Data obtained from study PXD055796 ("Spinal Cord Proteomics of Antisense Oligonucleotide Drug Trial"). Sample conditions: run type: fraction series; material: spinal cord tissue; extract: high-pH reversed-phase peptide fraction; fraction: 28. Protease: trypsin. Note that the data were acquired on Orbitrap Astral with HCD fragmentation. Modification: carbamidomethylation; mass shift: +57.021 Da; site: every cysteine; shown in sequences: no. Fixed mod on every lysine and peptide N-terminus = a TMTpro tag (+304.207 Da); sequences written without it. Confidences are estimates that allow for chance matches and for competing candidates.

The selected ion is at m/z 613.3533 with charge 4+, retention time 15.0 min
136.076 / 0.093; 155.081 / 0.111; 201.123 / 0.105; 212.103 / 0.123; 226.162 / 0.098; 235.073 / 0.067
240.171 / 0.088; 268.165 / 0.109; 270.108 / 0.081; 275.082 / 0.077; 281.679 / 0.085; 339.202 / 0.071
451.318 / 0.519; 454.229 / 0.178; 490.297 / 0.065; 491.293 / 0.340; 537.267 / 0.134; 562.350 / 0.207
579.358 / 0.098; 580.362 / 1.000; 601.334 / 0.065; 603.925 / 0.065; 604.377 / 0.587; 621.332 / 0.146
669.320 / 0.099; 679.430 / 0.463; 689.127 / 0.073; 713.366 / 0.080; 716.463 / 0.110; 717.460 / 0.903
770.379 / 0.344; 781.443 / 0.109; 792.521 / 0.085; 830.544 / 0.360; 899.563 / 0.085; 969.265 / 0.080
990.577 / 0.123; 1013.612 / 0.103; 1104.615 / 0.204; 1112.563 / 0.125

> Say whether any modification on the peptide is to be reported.
Nope.

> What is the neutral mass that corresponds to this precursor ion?
Take the m/z, subtract 1.00728, multiply what remains by 4, and you get 2449.384 Da.

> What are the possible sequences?
* WLLLCNPGLADTIVEK | 0.99

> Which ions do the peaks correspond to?
mz,ion
451.318,y1
226.162,y1^2
580.362,y2
679.430,y3
792.521,y4
491.293,b1
604.377,b2
717.460,b3
830.544,b4
990.577,b5
1104.615,b6
562.350,y2-H2O
281.679,y2-H2O^2
155.081,int(PG)
212.103,int(NP)
268.165,int(PGL)
275.082,int(CN)
339.202,int(PGLA)
454.229,int(PGLAD)

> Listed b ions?
b1, b2, b3, b4, b5 and b6.

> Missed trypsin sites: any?
No site was missed.